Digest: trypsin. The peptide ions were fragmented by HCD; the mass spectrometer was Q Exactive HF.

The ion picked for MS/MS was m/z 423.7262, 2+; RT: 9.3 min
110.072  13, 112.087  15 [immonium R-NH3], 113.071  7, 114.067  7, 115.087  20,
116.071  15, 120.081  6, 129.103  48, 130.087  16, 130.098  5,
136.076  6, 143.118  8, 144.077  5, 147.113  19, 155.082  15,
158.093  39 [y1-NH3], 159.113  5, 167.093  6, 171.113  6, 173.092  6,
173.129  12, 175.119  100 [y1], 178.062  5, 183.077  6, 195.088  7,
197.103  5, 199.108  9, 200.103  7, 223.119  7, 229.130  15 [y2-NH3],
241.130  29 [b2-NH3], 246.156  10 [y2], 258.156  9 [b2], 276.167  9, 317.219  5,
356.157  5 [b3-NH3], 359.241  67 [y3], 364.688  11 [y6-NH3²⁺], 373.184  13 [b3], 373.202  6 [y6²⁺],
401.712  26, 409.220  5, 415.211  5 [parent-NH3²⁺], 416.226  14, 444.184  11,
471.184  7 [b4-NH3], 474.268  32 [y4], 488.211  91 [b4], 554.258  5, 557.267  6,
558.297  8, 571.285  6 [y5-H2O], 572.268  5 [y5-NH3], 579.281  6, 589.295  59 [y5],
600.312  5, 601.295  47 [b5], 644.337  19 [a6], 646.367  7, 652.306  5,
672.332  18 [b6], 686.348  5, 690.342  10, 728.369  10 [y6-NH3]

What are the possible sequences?
TRDDLAR
Est. probability: 99%

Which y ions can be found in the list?
y1, y2, y3, y4, y5 and y6.

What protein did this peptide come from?
Glutathione S-transferase A3 (Gsta3, P30115), residues 37 to 43.

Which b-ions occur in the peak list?
b2, b3, b4, b5 and b6.